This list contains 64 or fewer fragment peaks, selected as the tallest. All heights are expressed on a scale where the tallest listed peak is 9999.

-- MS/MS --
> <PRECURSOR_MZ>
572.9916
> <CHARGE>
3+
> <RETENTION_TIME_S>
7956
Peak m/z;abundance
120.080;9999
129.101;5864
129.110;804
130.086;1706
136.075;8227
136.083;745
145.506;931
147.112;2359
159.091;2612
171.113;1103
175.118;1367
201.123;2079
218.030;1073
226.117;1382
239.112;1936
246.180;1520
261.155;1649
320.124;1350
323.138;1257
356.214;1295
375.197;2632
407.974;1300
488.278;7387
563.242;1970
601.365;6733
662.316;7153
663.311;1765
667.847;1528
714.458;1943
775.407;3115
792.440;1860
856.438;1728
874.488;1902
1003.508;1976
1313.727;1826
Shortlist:
  DKATM[Oxidation]VLVELLLNNK - high, 99%
Mods: oxidation on M5 | Formula: C75H133N19O24S | Precursor error: +2.2 ppm | Intensity explained: 52% | Cleavages seen: 9 of 14 | Protein: Eukaryotic translation initiation factor 5 (MEDL_11671, A0A8S3QMP5) | Position in protein: 289-303 | Protein's organism: Mytilus edulis | Precursor neutral mass: 1715.953 Da
Fragment ions: y(4) 488.278, b(6) 662.316, y(5) 601.365, y(1)-H2O 129.101, b(7) 775.407, y(3) 375.197, y(1) 147.112, b(9) 1003.508, b(5) 563.242, y(6) 714.458, y(1)-NH3 130.086, y(2) 261.155, b(2)-H2O 226.117, internal ATM[Oxidation] 320.124, internal ELL 356.214

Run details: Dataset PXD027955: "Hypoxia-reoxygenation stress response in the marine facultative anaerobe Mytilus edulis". Organism: Mytilus edulis. Sample conditions: material: digestive gland mitochondria; extract: phosphoprotein enrichment; treatment: hypoxia-reoxygenation (10 min anoxia, 15 min reoxygenation). Proteins were proteolysed with trypsin. Data acquired on Q Exactive.